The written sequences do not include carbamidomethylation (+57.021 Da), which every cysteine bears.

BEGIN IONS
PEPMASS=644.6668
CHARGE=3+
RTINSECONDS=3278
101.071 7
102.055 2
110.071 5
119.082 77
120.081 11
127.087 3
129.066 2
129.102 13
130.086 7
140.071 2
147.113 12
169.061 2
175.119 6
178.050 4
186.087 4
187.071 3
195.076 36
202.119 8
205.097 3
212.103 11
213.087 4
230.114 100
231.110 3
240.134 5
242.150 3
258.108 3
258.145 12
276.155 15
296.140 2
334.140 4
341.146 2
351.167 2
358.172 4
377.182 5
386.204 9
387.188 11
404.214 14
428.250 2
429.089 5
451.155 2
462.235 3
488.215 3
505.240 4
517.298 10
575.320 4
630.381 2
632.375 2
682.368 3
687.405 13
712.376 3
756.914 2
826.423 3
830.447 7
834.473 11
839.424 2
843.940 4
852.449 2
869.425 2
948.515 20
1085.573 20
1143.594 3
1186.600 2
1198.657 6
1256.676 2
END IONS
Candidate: TQFGEK[+43.0058]IHNFGLIQEK
Confidence in the match: very likely
Elemental formula: C87H134N24O26; Calculated mass: 1930.9901 Da; Precursor error: -6.0 ppm; Intensity explained: 64%; From protein: Very long-chain specific acyl-CoA dehydrogenase, mitochondrial (ACADVL, P49748); Species: Homo sapiens; Precursor neutral mass: 1930.979 Da; Residues the ladder does not order: T1-Q2, G4-K6
Annotation: [(101.071, "immonium Q"), (102.055, "immonium E"), (110.071, "immonium H"), (120.081, "immonium F"), (129.102, "y1-H2O"), (130.086, "y1-NH3"), (147.113, "y1"), (169.061, "internal GE-H2O"), (187.071, "internal GE"), (202.119, "a2"), (205.097, "internal FG"), (212.103, "b2-H2O"), (213.087, "b2-NH3"), (230.114, "b2"), (242.150, "internal IQ"), (258.108, "internal QE"), (258.145, "y2-H2O"), (276.155, "y2"), (334.140, "internal FGE"), (358.172, "internal GEK[+43.0058]"), (377.182, "b3"), (386.204, "y3-H2O"), (387.188, "y3-NH3"), (404.214, "y3"), (505.240, "internal FGEK[+43.0058]"), (517.298, "y4"), (630.381, "y5"), (687.405, "y6"), (834.473, "y7"), (948.515, "y8"), (1085.573, "y9"), (1198.657, "y10")]

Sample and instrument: Organism of origin: Homo sapiens. Sample conditions: clinical group: histologically normal; time: adult; material: monocytes; extract: SDS-PAGE gel protein fractionation; method: gel fractionation, LTQ Orbitrap Velos; fraction: 35. Peptides were produced with trypsin as the protease. The fragments were produced by HCD.